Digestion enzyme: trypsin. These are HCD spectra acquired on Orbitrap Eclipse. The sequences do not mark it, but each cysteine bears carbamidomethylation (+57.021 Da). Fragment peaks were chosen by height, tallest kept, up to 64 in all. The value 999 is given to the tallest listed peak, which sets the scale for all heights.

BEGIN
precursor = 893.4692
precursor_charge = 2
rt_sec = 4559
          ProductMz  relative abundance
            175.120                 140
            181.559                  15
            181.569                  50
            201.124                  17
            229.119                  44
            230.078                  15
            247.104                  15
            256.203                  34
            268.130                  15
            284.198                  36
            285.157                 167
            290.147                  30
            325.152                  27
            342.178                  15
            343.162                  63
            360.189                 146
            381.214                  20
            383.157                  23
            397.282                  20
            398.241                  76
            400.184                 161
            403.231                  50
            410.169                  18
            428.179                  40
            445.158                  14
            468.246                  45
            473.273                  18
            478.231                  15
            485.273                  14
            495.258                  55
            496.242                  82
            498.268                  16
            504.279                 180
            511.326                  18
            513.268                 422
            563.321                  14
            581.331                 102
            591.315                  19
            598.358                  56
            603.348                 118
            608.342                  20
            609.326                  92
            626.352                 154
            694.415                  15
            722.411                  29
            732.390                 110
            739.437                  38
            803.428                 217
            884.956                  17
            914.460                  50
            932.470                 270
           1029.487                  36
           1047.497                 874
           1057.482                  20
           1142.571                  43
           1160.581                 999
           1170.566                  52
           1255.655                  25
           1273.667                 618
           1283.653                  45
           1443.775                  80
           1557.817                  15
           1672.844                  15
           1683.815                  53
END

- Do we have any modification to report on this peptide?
  Yes, this peptide has acetylation on K4.

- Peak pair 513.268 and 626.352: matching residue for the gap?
  The peaks are 113.084 apart, matching leucine or isoleucine (L/I) with residue mass 113.084.

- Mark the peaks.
  175.120 is y1, 290.147 is y2, 403.231 is y3, 504.279 is y4, 603.348 is y5, 732.390 is y6, 803.428 is y7, 932.470 is y8, 1047.497 is y9, 1160.581 is y10, 1273.667 is y11, 1443.775 is y12, 1557.817 is y13, 1672.844 is y14, 229.119 is b2, 343.162 is b3, 513.268 is b4, 626.352 is b5, 739.437 is b6, 914.460 is y8-18, 1029.487 is y9-18, 1142.571 is y10-18, 1255.655 is y11-18, 325.152 is b3-18, 495.258 is b4-18, 496.242 is b4-17, 608.342 is b5-18, 609.326 is b5-17, 722.411 is b6-17, 201.124 is a2, 485.273 is a4, 598.358 is a5, 884.956 is p-17^2, 230.078 is int. DN, 256.203 is int. K[Acetyl]L-28, 284.198 is int. K[Acetyl]L, 285.157 is int. NK[Acetyl], 397.282 is int. K[Acetyl]LI, 398.241 is int. NK[Acetyl]L, 400.184 is int. DNK[Acetyl], 445.158 is int. DEAE, 511.326 is int. NK[Acetyl]LI

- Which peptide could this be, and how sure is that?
  * LDNK[Acetyl]LIDEAEVTLDR: 99%